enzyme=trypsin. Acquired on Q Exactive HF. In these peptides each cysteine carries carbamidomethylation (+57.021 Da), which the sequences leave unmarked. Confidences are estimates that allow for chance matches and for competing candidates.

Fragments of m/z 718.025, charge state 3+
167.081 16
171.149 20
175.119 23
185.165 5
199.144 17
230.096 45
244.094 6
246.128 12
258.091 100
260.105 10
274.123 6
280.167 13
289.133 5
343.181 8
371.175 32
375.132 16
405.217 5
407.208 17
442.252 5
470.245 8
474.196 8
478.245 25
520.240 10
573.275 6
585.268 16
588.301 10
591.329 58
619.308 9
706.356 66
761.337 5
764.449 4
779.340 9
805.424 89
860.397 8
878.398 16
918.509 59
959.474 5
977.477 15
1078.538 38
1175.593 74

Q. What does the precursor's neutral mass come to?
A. 2151.053 Da. Working: subtract the proton mass 1.00728 from the m/z, then multiply by 3.

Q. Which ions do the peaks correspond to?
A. 171.149 = a2, 175.119 = y1, 199.144 = b2, 230.096 = int PC-CO, 244.094 = int QD, 246.128 = int CI-CO, 258.091 = int PC, 260.105 = int MQ, 274.123 = int CI, 289.133 = y2-NH3, 371.175 = int PCI, 375.132 = int MQD, 405.217 = int FTGV, 407.208 = y3, 470.245 = int VPCI, 478.245 = y4, 573.275 = b5, 585.268 = int PCIVD, 588.301 = y10^2+, 591.329 = y5, 706.356 = y6, 805.424 = y7, 860.397 = b8-H2O, 918.509 = y8, 959.474 = b9-H2O, 977.477 = b9, 1078.538 = y9, 1175.593 = y10

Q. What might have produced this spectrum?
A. VVMQDFTGVPCIVDLATMR - 99%